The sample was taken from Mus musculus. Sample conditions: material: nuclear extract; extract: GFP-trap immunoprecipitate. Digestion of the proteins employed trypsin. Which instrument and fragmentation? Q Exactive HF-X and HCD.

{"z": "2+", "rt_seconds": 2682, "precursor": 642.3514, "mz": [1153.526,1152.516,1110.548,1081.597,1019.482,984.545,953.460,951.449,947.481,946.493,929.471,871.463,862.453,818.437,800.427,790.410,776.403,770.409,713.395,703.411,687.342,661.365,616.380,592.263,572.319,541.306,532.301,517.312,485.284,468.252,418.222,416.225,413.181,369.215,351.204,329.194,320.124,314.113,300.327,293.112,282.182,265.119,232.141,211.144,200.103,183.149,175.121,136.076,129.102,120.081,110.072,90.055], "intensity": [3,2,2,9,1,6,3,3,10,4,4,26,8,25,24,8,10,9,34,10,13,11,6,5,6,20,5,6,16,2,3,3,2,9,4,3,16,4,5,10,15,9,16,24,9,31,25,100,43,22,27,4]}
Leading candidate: TTPLASPSLSPGR
ID confidence: 0.99
Alternatives: none close
Modifications: none
Chemical formula: C55H94N16O19
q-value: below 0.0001
Protein match: Protein ELYS (Ahctf1, Q8CJF7)
Position in protein: 1209-1221
Species: Mus musculus
What each peak is: 175.121 [y1]; 232.141 [y2]; 329.194 [y3]; 416.225 [y4]; 713.395 [y7]; 800.427 [y8]; 871.463 [y9]; 984.545 [y10]; 1081.597 [y11]; 541.306 [y11²⁺]; 532.301 [y11-H2O²⁺]; 282.182 [int PLA]; 369.215 [int PLAS]